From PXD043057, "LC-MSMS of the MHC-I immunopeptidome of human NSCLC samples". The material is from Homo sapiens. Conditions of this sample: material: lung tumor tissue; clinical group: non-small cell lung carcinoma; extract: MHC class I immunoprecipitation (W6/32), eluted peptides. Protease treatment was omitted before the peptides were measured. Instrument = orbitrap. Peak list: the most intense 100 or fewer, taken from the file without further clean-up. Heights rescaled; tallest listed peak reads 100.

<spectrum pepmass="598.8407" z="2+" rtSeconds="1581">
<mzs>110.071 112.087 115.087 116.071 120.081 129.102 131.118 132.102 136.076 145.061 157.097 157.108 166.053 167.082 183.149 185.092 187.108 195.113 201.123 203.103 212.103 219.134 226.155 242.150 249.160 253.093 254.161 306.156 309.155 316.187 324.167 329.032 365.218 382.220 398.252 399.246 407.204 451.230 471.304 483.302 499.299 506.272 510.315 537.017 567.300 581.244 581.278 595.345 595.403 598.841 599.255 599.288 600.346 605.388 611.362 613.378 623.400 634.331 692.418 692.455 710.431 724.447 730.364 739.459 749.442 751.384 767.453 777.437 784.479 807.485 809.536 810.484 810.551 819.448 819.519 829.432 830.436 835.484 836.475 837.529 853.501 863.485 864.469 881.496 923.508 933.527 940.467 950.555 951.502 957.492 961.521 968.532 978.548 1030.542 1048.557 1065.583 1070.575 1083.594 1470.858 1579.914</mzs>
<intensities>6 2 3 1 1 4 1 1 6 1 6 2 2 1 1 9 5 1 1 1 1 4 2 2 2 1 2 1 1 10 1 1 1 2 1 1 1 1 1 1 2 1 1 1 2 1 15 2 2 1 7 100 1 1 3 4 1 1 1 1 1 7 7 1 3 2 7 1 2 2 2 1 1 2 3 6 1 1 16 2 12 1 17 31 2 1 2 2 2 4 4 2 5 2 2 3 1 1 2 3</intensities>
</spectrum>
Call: RPQKISGNPSL (prob. 99%)
Theoretical neutral mass: 1195.6673 Da
Precursor error: -0.4 ppm
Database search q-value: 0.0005
Protein match: Forkhead box protein P1 (FOXP1, Q9H334)
Taxon: Homo sapiens
Neutral mass: 1195.667 Da
Marked peaks: 112.087 -> imm R-17, 132.102 -> y1, 201.123 -> y2-18, 219.134 -> y2, 254.161 -> b2, 316.187 -> y3, 382.220 -> b3, 510.315 -> b4, 595.403 -> a5, 598.841 -> prec^2, 605.388 -> b5-18, 623.400 -> b5, 692.418 -> b6-18, 710.431 -> b6, 739.459 -> a7, 749.442 -> b7-18, 767.453 -> b7, 853.501 -> a8, 863.485 -> b8-18, 864.469 -> b8-17, 881.496 -> b8, 950.555 -> a9, 961.521 -> b9-17, 978.548 -> b9, 1048.557 -> b10-17, 1065.583 -> b10